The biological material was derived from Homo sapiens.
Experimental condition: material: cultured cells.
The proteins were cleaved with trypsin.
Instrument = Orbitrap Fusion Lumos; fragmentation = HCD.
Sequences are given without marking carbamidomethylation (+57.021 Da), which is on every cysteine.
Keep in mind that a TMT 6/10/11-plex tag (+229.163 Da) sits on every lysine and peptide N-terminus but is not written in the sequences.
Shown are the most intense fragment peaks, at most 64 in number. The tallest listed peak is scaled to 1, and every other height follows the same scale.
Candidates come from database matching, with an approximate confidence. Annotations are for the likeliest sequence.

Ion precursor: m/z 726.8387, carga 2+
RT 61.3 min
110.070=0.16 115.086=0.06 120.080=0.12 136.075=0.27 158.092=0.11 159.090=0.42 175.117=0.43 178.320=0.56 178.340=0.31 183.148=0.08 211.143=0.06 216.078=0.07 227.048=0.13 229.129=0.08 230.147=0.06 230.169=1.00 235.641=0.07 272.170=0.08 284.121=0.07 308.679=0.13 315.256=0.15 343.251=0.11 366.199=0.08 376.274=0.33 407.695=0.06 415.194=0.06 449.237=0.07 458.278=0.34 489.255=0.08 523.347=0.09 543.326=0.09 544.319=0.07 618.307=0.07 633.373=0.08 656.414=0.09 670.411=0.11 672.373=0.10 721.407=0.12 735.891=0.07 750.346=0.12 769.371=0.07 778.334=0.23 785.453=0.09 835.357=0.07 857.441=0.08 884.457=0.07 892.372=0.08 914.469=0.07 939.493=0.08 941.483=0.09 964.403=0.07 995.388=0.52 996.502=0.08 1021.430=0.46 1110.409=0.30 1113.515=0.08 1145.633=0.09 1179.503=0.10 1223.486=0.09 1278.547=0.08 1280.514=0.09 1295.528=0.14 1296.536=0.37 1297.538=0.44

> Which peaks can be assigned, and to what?
y1 = 175.117, y4 = 489.255, y6 = 835.357, y7 = 995.388, y8 = 1110.409, b1 = 343.251, b2 = 458.278, b3 = 618.307, b4 = 778.334, b5 = 964.403, b6 = 1021.430, b8 = 1278.547, y1-NH3 = 158.092, y2-NH3 = 229.129, a1 = 315.256, W immonium = 159.090, whole tag = 230.169

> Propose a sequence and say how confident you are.
1. IDCCWGWAR: 0.99